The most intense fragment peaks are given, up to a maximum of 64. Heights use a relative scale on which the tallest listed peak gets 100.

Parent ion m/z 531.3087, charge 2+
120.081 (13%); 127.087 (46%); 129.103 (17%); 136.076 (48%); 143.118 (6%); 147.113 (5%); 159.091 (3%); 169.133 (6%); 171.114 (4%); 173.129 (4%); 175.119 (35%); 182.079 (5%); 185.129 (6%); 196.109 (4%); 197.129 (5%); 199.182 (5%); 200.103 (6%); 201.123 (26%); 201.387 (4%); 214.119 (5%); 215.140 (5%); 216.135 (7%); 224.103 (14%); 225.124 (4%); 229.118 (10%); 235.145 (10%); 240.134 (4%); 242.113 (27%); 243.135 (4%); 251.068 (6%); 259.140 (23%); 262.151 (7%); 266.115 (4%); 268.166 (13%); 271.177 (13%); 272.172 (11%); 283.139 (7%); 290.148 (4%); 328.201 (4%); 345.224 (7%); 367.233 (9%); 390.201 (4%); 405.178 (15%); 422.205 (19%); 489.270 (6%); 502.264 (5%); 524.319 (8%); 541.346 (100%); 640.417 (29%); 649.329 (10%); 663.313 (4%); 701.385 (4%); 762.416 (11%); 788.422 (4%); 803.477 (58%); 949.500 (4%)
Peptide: SK(+43.01)YVPVAVR
Estimated probability: 85%
Competing matches: (+43.01)-SKYVPVAVR (5%)
The fragments leave the site open.
Molecular formula: C48H80N14O13
Intensity explained: 60%
Backbone bonds with an ion: 6 of 8
Precursor neutral mass: 1060.603 Da
Marked peaks (top candidate):
120.081 (13%) ?; 127.087 (46%) ?; 129.103 (17%) ?; 136.076 (48%) immonium Y; 143.118 (6%) int(VA-CO); 147.113 (5%) ?; 159.091 (3%) ?; 169.133 (6%) int(VP-CO); 171.114 (4%) int(VA); 173.129 (4%) ?; 175.119 (35%) y1; 182.079 (5%) ?; 185.129 (6%) ?; 196.109 (4%) ?; 197.129 (5%) int(VP); 199.182 (5%) ?; 200.103 (6%) ?; 201.123 (26%) ?; 201.387 (4%) ?; 214.119 (5%) ?; 215.140 (5%) ?; 216.135 (7%) ?; 224.103 (14%) ?; 225.124 (4%) ?; 229.118 (10%) ?; 235.145 (10%) ?; 240.134 (4%) ?; 242.113 (27%) b2-NH3; 243.135 (4%) ?; 251.068 (6%) ?; 259.140 (23%) b2; 262.151 (7%) ?; 266.115 (4%) ?; 268.166 (13%) int(PVA); 271.177 (13%) y5++; 272.172 (11%) ?; 283.139 (7%) ?; 290.148 (4%) ?; 328.201 (4%) y3-NH3; 345.224 (7%) y3; 367.233 (9%) int(VPVA); 390.201 (4%) ?; 405.178 (15%) b3-NH3; 422.205 (19%) b3; 489.270 (6%) ?; 502.264 (5%) ?; 524.319 (8%) y5-NH3; 541.346 (100%) y5; 640.417 (29%) y6; 649.329 (10%) ?; 663.313 (4%) ?; 701.385 (4%) ?; 762.416 (11%) ?; 788.422 (4%) b7; 803.477 (58%) y7; 949.500 (4%) ?

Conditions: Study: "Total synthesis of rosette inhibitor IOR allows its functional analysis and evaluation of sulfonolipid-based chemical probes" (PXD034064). Digestion was done with trypsin.